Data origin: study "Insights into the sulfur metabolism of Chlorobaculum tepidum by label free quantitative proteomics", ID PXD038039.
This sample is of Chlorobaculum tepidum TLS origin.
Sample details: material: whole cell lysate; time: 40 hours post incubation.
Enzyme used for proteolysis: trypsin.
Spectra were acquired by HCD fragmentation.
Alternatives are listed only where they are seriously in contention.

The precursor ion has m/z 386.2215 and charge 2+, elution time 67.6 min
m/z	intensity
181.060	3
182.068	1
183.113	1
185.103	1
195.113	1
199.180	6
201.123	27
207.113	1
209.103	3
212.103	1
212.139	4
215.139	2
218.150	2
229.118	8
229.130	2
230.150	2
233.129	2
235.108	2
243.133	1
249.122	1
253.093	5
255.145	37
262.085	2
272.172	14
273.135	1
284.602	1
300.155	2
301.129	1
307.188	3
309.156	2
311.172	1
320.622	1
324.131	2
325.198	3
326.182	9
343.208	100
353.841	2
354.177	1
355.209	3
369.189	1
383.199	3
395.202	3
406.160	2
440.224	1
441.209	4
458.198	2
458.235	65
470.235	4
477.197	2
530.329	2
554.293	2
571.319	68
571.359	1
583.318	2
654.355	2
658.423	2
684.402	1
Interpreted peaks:
mz,ion
272.172,y2 +PR
343.208,y3 +A
458.235,y4 +D
571.319,y5 +I
684.402,y6 +L
201.123,b2 +SL
255.145,y2-NH3
325.198,y3-H2O
326.182,y3-NH3
440.224,y4-H2O
441.209,y4-NH3
554.293,y5-NH3
183.113,b2-H2O
229.118,int(ID)
300.155,int(IDA)
Sequence: SLIDAPR
Probability correct: 0.99
Chemical formula: C33H58N10O11
Error: -0.3 ppm
Matched intensity: 81%
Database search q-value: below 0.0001
Taxon: Chlorobaculum tepidum
Precursor neutral mass: 770.428 Da
Order not shown by the fragments: P6-R7
Probably mixed in: NM[Oxidation]LEALDHAK, 3+, precursor 386.53. Ions: y2 218.150, b2 262.085, y3 355.209, y4 470.235, y5 583.318, y6 654.355